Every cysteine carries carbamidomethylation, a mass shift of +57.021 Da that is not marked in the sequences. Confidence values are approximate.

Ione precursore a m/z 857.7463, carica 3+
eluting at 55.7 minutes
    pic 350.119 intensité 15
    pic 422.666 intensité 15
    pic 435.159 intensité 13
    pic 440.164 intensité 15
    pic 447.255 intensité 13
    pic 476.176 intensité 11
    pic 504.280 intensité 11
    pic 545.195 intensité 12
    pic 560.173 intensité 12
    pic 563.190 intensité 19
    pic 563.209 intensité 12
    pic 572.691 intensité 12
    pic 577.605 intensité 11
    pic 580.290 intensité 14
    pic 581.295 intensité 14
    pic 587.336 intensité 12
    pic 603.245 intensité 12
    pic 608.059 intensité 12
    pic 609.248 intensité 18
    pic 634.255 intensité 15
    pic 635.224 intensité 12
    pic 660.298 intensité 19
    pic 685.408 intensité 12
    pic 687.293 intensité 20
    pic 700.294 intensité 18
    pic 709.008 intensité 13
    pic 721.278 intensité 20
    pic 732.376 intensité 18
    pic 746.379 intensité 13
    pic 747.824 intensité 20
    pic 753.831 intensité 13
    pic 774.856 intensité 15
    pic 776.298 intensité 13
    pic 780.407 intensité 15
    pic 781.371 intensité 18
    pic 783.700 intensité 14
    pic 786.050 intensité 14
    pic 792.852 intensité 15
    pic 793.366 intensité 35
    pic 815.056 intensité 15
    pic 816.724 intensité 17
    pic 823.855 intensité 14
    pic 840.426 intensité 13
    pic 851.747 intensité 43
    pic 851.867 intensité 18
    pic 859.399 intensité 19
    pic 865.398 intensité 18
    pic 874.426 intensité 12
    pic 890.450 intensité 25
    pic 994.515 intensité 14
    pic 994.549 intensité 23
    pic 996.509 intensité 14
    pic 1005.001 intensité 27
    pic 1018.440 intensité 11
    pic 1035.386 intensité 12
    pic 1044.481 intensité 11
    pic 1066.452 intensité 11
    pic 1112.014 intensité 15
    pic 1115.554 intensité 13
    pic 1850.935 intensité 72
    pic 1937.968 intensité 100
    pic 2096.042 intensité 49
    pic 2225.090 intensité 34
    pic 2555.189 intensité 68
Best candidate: GASMESASATCHPLLAICQNPLSR (very likely, 90%)
Elemental formula: C105H175N33O36S3
Theoretical neutral mass: 2570.2040 Da
Backbone bonds with an ion: 9 of 23
Protein match: Flagellar associated protein (CHLRE_14g614850v5, A0A2K3CXH6)
Position in protein: 471-494
Organism: Chlamydomonas reinhardtii
Precursor neutral mass: 2570.217 Da
Fragment annotation: 476.18 is b5, 545.20 is b6-H2O, 563.21 is b6, 634.26 is b7, 721.28 is b8, 792.85 is b16++, 815.06 is y22+++, 851.75 is p-H2O+++, 874.43 is y7, 890.45 is y15++, 996.51 is y18-NH3++, 1005.00 is y18++, 1035.39 is b11-H2O, 1850.94 is y16, 1937.97 is y17, 2096.04 is y19, 2225.09 is y20

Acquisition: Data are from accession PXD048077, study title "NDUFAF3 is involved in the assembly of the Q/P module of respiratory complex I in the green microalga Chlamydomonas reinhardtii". Source species: Chlamydomonas reinhardtii. The sample: material: purified mitochondria; extract: immunoprecipitation eluate. The digesting enzyme was trypsin. The peptides were measured on Q Exactive.